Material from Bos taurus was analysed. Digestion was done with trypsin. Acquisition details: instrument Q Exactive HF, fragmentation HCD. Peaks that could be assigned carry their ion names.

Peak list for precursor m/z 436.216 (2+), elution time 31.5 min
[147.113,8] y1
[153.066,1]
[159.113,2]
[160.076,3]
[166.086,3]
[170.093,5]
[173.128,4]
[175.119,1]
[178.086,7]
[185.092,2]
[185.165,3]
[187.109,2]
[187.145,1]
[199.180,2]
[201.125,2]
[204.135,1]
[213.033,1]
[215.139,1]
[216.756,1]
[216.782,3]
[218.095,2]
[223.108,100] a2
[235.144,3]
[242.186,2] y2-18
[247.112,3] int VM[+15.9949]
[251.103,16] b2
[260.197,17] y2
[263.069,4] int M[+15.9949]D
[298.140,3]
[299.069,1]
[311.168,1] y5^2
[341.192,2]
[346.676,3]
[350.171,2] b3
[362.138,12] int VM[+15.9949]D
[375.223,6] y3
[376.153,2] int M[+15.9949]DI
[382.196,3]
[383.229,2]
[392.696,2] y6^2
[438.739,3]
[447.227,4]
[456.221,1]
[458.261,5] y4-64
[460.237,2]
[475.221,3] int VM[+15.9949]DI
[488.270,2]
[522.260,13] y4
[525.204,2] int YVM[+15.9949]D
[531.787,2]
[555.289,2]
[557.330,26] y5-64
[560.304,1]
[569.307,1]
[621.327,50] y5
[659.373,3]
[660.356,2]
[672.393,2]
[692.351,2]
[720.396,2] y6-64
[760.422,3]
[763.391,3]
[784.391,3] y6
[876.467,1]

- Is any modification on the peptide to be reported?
  Yes, the peptide bears oxidation on M4.

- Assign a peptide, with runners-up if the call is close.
  SYVM[+15.9949]DIK, 0.99